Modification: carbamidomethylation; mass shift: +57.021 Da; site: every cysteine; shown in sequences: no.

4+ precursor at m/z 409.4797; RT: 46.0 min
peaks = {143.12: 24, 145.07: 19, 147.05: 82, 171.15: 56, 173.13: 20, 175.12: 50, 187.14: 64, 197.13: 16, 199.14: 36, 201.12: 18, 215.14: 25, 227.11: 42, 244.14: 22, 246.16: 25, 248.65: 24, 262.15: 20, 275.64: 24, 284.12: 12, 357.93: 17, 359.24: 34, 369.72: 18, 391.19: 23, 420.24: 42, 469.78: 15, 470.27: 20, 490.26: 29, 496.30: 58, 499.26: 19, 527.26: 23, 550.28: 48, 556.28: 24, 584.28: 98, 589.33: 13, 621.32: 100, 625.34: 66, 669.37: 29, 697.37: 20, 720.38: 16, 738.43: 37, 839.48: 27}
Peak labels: y1 +R at 175.12, y2 +A at 246.16, y3 +I at 359.24, y4 +H at 496.30, y4++ at 248.65, y5 +E at 625.34, y6 +L at 738.43, y6++ at 369.72, y7 +T at 839.48, y7++ at 420.24, y8++ +V at 469.78, b2 +SR at 244.14, b5 +PGE at 527.26, b6 +G at 584.28, b7 +I at 697.37, b2-NH3 at 227.11, a5 at 499.26, a6 at 556.28, a7 at 669.37, VT-CO internal at 173.13, TL-CO internal at 187.14, TL-H2O internal at 197.13, VT internal at 201.12, TL internal at 215.14, PGE internal at 284.12
Assignment: SRPGEGIVTLEHIAR (0.99)
Modifications: none; Elemental formula: C70H119N23O22; Precursor mass error: -0.2 ppm; Measured neutral mass: 1633.890 Da

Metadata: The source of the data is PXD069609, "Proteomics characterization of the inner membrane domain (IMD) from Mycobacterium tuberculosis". This sample is of Mycobacterium tuberculosis TBR27 origin. Conditions of this sample: material: inner membrane domain fraction; medium: Middlebrook 7H9 with OADC. Cleavage enzyme: trypsin. The mass spectrometer used for acquisition was Q Exactive.